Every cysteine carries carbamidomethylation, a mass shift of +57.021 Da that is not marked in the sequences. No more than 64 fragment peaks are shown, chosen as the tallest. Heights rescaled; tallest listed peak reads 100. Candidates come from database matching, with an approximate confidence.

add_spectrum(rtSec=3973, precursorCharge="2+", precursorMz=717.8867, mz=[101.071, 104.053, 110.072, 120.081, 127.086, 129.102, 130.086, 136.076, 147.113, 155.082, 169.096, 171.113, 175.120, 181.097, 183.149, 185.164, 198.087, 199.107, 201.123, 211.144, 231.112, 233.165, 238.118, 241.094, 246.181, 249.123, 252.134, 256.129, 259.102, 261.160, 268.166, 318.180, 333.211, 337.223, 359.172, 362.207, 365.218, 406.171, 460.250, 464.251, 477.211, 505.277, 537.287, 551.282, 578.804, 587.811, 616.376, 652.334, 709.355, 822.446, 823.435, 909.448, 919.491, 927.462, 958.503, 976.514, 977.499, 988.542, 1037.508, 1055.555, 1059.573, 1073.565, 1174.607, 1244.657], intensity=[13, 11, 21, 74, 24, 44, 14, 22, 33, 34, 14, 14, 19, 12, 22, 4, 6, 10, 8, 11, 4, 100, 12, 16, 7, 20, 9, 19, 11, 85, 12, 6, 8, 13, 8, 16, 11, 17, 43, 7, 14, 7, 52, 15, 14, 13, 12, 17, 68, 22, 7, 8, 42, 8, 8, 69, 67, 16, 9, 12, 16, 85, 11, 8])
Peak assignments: {"y1+ +K": 147.113, "y2+ +V": 246.181, "y3+ +S": 333.211, "y4+ +M": 464.251, "y5+ +S": 551.282, "y6+ +T": 652.334, "y7+ +G": 709.355, "y8+ +L": 822.446, "y9+ +P": 919.491, "y9++": 460.250, "y10+ +G": 976.514, "y11+ +P": 1073.565, "y11++": 537.287, "y12+ +T": 1174.607, "y12++": 587.811, "b2+ +LF": 261.160, "b3+ +T": 362.207, "y1-H2O+": 129.102, "y1-NH3+": 130.086, "y10-H2O+": 958.503, "y11-H2O+": 1055.555, "y12-H2O++": 578.804, "a2+": 233.165, "internal PG-CO": 127.086, "internal PG": 155.082, "internal LG": 171.113, "internal TP-H2O": 181.097, "internal PL-CO": 183.149, "internal TP": 199.107, "internal PL": 211.144, "internal FT-H2O": 231.112, "internal TPG-H2O": 238.118, "internal FT": 249.123, "internal PGP": 252.134, "internal TPG": 256.129, "internal GPL": 268.166, "internal PGPL": 365.218, "M immonium": 104.053, "F immonium": 120.081}
Peptide call: LFTPGPLGTSMSVK [99%]
Modified residues: none | Calculated monoisotopic mass: 1433.7588 Da | Error: +0.0 ppm | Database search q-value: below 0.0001 | From protein: Alanine--glyoxylate aminotransferase (DPMN_090540, A0A9D4KY91) | Protein positions: 41-54 | Precursor neutral mass: 1433.759 Da | Order taken from the database: L1-F2

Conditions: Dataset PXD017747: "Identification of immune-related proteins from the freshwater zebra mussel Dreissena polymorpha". Sample organism: Dreissena polymorpha. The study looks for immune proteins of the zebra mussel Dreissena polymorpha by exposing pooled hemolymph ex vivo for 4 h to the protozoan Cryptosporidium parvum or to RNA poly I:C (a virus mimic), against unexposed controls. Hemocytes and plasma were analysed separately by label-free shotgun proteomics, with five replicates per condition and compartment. enzyme=trypsin. The peptides were measured on Q Exactive HF.